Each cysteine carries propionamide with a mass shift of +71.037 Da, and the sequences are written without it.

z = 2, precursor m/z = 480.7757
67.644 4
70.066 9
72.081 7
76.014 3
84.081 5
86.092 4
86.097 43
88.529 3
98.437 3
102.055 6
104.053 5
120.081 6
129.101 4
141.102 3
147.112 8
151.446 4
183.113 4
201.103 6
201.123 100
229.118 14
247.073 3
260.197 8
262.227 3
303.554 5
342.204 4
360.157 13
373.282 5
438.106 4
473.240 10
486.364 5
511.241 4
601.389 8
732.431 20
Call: DIMDIIIK
Confidence: 99%
Other candidates: none
Modifications: none
Error: +0.7 ppm
Matched intensity: 77%
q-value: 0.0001
Protein match: L-2-hydroxyglutarate dehydrogenase, mitochondrial (L2HGDH, A7MBI3)
Residues: 347-354
Protein's organism: Bos taurus
Observed mass: 959.537 Da
Ion assignments:
84.081,Imm-K-NH3
86.097,Imm-L/I
104.053,Imm-M
129.101,y1-H2O
147.112,y1
201.123,a2
229.118,b2
247.073,internal MD
260.197,y2
342.204,internal DII
360.157,b3
373.282,y3
473.240,internal IMDI
486.364,y4
601.389,y5
732.431,y6

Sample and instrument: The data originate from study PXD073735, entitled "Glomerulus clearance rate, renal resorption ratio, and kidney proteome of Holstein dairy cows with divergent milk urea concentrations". Derived from Bos taurus. Sample details: strain: German Holstein; material: kidney cortex and medulla; medium: total mixed ration, 15% crude protein. enzyme=trypsin. Run on Q Exactive HF.